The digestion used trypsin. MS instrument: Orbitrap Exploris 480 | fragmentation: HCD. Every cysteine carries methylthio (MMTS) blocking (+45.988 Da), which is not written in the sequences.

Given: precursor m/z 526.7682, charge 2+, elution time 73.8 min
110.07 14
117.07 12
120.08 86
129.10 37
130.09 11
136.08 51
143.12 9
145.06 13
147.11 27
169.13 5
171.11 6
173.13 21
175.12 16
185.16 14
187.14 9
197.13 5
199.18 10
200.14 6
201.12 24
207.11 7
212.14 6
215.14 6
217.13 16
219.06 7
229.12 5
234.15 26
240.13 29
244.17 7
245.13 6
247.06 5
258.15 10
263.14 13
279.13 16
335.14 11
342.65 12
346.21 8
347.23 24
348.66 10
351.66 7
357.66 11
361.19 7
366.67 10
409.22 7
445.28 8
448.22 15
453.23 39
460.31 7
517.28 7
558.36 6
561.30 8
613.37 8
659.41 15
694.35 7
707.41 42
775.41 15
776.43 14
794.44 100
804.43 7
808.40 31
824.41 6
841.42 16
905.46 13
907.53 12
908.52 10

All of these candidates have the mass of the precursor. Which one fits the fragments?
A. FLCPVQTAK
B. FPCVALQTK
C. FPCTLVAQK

The answer is C.

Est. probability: 99%
Marked peaks: y1 = 147.11 | y3 = 346.21 | y4 = 445.28 | y5 = 558.36 | y6 = 659.41 | y7 = 808.40 | y8 = 905.46 | y8^2 = 453.23 | b2 = 245.13 | y1-H2O = 129.10 | y1-NH3 = 130.09 | y2-NH3 = 258.15 | a2 = 217.13 | imm F = 120.08